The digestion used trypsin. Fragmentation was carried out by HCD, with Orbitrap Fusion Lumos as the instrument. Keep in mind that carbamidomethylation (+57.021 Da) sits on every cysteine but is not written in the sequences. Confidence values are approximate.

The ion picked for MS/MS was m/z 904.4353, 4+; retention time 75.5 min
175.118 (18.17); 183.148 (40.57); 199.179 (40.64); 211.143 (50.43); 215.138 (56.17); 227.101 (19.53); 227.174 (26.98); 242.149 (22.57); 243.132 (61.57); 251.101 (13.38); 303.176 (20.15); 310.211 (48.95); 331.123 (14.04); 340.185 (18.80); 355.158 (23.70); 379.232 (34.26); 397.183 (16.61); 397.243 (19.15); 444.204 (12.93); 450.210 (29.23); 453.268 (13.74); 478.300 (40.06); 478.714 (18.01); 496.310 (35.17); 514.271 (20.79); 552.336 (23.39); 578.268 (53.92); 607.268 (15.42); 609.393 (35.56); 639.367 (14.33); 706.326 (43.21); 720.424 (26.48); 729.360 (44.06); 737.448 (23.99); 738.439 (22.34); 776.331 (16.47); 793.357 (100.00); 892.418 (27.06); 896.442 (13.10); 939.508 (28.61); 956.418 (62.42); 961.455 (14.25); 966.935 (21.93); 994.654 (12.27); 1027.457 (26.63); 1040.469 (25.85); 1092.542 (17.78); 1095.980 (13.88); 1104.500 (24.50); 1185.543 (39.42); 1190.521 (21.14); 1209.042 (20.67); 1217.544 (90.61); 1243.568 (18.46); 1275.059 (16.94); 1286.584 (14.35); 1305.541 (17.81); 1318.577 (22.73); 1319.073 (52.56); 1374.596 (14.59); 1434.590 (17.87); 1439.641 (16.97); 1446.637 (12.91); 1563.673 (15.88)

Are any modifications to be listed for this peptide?
Yes, it is modified: oxidation on M28.

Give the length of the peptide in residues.
30 residues long.

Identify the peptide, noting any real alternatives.
LEPIVSVLQSDPEQFEQLKEDYAYSQQM(ox)QR
How sure: very strong

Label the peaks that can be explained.
175.118 y1+, 183.148 int PI-CO, 211.143 int PI, 215.138 a2+, 227.101 int EP, 242.149 int LQ, 243.132 b2+, 251.101 int YS, 303.176 y2+, 310.211 int PIV, 331.123 int QSD, 340.185 b3+, 355.158 int PEQ, 397.183 y6++, 397.243 int PIVS, 444.204 int LQSD, 450.210 y3+, 453.268 b4+, 478.714 y7++, 496.310 int PIVSV, 514.271 y4-CH4SO+, 552.336 b5+, 578.268 y4+, 609.393 int PIVSVL, 639.367 b6+, 706.326 y5+, 720.424 b7-H2O+, 729.360 y6-CH4SO+, 738.439 b7+, 776.331 y6-NH3+, 793.357 y6+, 892.418 y7-CH4SO+, 956.418 y7+, 966.935 y15++, 1027.457 y8+, 1040.469 y16++, 1095.980 y17-NH3++, 1104.500 y17++, 1185.543 y19-CH4SO++, 1190.521 y9+, 1209.042 y19-NH3++, 1217.544 y19++, 1275.059 y20++, 1305.541 y10+, 1318.577 y21++, 1319.073 y21++ isotope, 1434.590 y11+

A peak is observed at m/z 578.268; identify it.
At m/z 578.268: y4+, corresponding to the last 4 residues (QMQR), charge 1+.

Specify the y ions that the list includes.
y1, y2, y3, y4, y5, y6, y7, y8, y9, y10, y11, y15, y16, y17, y19, y20 and y21.